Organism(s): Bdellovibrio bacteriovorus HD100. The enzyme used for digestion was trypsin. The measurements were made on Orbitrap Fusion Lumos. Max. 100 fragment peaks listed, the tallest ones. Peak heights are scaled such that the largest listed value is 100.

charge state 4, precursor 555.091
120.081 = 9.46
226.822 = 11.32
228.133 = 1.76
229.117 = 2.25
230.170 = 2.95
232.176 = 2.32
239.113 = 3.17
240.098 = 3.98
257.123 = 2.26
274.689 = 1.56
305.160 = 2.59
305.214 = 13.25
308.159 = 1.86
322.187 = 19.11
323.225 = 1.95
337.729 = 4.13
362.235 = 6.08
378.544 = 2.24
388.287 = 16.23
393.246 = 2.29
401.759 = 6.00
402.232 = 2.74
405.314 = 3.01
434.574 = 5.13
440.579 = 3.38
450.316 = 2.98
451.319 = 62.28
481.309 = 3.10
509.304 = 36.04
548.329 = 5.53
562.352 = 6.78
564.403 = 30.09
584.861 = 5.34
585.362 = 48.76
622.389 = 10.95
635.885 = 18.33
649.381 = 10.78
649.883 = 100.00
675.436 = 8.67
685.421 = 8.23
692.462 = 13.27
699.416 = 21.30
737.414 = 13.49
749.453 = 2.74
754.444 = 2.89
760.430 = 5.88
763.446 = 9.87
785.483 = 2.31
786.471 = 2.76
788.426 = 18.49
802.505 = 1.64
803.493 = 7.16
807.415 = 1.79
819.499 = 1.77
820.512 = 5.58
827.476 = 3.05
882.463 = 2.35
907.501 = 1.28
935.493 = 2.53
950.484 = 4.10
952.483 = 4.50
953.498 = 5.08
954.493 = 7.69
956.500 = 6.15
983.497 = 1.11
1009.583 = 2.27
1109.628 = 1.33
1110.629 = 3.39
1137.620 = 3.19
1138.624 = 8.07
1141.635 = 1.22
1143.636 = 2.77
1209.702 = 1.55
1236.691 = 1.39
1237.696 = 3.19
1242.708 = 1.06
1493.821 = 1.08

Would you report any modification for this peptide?
Yes. To report: a TMTpro tag on the N-terminus, a TMTpro tag on K5 and a TMTpro tag on K11.

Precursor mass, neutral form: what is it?
From (m/z − 1.00728) × 4 we get 2216.335 Da.

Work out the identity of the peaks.
451.319 [y1 +K[TMTpro]]; 564.403 [y2 +L]; 692.462 [y3 +Q]; 820.512 [y4 +Q]; 362.235 [b1 +[TMTpro]-G]; 509.304 [b2 +F]; 622.389 [b3 +L]; 737.414 [b4 +D]; 585.362 [b5++ +K[TMTpro]]; 649.883 [b6++ +E]; 699.416 [b7++ +V]; 763.446 [b8++ +Q]; 827.476 [b9++ +Q]; 675.436 [y3-NH3]; 802.505 [y4-H2O]; 803.493 [y4-NH3]; 754.444 [b8-H2O++]; 481.309 [a2]; 228.133 [int VQ]; 229.117 [int LD]; 257.123 [int QQ]; 562.352 [int K[TMTpro]E]; 120.081 [immonium F]; 305.214 [cleaved tag]

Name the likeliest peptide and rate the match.
[TMTpro]-GFLDK[TMTpro]EVQQLK[TMTpro]
Estimated confidence: confident, 99%

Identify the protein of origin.
Flagellin (B9G79_15385, A0A1Z3NBM8), residues 110 to 120 (shared; other genes: 2).

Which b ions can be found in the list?
b1, b2, b3, b4, b5, b6, b7, b8 and b9.